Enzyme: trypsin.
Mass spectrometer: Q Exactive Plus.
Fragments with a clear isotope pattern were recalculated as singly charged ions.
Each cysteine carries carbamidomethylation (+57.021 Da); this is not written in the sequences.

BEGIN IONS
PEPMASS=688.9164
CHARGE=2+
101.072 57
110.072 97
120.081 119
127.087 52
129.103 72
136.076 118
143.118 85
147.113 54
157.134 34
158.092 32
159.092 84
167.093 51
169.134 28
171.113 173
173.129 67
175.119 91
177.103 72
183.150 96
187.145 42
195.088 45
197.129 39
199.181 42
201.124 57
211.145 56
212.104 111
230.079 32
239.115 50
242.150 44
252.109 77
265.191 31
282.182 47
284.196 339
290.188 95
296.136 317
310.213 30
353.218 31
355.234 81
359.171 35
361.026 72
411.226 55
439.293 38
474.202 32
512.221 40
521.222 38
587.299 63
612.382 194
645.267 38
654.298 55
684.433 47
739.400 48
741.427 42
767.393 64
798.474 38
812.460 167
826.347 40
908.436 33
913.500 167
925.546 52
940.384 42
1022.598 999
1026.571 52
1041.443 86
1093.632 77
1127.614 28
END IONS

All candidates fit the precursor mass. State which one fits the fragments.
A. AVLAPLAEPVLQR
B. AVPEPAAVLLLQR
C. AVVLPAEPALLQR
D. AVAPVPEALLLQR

A, namely AVLAPLAEPVLQR.

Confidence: confident
Fragment annotation:
175.119 y1+
612.382 y5+
741.427 y6+
812.460 y7+
925.546 y8+
1022.598 y9+
1093.632 y10+
171.113 b2+
284.196 b3+
355.234 b4+
158.092 y1-NH3+
143.118 a2+
169.134 int. PV-CO
183.150 int. PL-CO
197.129 int. PV
211.145 int. PL
242.150 int. LQ
282.182 int. LAP
310.213 int. PVL
353.218 int. APLA
411.226 int. PLAE
101.072 immonium Q